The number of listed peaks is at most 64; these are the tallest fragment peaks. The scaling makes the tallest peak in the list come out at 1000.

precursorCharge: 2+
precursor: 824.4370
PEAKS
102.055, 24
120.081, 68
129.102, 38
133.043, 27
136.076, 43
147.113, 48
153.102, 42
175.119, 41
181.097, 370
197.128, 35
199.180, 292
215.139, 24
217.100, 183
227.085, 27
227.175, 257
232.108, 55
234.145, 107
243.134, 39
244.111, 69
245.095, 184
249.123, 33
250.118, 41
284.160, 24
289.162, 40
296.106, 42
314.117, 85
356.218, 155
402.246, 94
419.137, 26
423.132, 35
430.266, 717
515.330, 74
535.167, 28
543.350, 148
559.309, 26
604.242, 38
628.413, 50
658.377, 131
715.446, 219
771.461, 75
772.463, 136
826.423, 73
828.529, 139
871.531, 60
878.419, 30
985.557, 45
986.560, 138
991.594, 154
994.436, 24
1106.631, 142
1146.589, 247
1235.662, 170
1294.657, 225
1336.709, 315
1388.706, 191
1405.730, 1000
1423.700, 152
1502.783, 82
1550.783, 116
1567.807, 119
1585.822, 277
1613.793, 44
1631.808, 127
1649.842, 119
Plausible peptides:
1) LLEFC(cam)DVLDIPVSK, 0.99
Modifications: carbamidomethylation on C5 | Calculated monoisotopic mass: 1646.8589 Da | Precursor mass error: +0.3 ppm | Backbone bonds with an ion: 9 of 13 | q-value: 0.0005 | Residues the ladder does not order: F4-C5, D6-V7, P11-V12
Fragment assignments:
102.06 E immonium
120.08 F immonium
129.10 y1-H2O
133.04 C(cam) immonium
147.11 y1
199.18 a2
227.18 b2
234.15 y2
284.16 int(PVS)
356.22 b3
423.13 int(FC(cam)D)
430.27 y4
543.35 y5
658.38 y6
771.46 y7
985.56 y9

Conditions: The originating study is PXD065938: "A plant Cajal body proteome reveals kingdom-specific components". Origin (species): Nicotiana benthamiana. Sample conditions: material: leaf nuclear fractions and isolated Cajal bodies; extract: fluorescence-activated sorted nuclei and particles, crosslink reversed; method: label-free, Orbitrap Exploris 480, top20 HCD; pooled peak list. The peptides come from proteins digested with trypsin. The software merged each recognised isotope cluster into one peak at charge 1.